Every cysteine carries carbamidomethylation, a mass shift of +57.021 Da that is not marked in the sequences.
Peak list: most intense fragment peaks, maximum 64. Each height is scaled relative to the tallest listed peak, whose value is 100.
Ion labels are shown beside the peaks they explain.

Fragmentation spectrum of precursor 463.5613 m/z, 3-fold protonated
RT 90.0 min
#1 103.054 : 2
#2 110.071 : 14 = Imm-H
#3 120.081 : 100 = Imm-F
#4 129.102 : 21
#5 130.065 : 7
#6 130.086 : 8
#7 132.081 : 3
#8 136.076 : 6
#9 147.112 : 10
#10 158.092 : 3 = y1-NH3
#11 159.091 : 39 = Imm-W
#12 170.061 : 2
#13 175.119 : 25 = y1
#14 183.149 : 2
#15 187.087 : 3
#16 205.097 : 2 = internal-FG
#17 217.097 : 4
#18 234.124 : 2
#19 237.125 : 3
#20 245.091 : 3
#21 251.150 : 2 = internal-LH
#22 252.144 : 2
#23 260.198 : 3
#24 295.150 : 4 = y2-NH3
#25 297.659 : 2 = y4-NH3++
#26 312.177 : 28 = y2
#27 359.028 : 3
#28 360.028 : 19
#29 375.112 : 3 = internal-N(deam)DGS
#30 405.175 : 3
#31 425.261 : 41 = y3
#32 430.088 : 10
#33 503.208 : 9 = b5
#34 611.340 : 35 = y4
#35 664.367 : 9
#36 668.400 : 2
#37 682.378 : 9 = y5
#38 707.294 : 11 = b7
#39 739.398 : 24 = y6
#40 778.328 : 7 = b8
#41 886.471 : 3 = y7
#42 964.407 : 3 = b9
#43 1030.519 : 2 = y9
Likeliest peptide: KN(deam)DGSFGAWLHR
Assignment confidence: secure, 98%
Modified residues: deamidation on N2
Calculated mass: 1387.6633 Da
Mass error: -0.9 ppm
Matched intensity: 74%
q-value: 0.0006
Precursor neutral mass: 1387.662 Da

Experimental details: Digestion of the proteins employed trypsin. Spectra were acquired on Q Exactive Plus.